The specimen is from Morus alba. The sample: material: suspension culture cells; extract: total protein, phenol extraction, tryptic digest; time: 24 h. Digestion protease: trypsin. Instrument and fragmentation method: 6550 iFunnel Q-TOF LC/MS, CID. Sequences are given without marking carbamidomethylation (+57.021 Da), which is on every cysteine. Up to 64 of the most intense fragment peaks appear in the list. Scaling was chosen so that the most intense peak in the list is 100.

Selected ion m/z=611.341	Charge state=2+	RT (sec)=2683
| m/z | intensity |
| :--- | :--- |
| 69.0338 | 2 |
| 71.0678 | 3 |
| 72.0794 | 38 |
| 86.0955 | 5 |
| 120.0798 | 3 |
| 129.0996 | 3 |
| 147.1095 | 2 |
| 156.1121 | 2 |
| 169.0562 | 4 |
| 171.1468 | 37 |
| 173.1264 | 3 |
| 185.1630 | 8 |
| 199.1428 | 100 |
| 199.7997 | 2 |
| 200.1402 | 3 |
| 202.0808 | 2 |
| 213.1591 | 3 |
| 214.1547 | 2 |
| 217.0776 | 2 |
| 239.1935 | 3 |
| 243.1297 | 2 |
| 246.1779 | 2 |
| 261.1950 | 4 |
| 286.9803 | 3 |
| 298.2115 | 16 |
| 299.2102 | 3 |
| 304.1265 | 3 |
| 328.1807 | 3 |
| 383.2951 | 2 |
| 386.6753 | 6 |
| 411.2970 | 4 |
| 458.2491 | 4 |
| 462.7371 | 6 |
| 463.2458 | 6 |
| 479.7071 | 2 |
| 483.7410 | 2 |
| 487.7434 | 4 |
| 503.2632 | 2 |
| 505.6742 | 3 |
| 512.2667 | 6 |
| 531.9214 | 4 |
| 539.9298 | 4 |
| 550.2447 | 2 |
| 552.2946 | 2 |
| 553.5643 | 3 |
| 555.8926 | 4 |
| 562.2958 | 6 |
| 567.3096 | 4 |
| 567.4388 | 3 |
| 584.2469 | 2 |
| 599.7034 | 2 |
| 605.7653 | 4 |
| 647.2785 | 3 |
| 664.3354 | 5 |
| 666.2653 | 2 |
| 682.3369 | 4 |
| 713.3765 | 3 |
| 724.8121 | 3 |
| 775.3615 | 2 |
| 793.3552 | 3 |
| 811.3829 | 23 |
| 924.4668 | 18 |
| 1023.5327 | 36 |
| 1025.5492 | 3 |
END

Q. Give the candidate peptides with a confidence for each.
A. VVVIEDGYTVK, 99%

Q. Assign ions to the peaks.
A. {"immonium V": 72.0794, "immonium L/I": 86.0955, "a2": 171.1468, "int VI-CO": 185.1630, "b2": 199.1428, "int VI": 213.1591, "y2": 246.1779, "b3": 298.2115, "b4": 411.2970, "y8 2+": 462.7371, "y9-H2O 2+": 503.2632, "y9 2+": 512.2667, "y5": 567.3096, "y6-H2O": 664.3354, "y6": 682.3369, "y7": 811.3829, "y8": 924.4668, "y9": 1023.5327}

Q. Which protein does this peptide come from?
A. NHL repeat-containing protein 2 (L484_027807, W9RD48, Morus notabilis), residues 26 to 36.

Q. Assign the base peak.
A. The ion b2 accounts for m/z 199.1428: the first 2 residues (VV), charge 1+.

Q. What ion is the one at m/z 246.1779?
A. The ion observed at m/z 246.1779 is y2. It represents the last 2 residues (VK), charge 1+.

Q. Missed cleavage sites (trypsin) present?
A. It has none.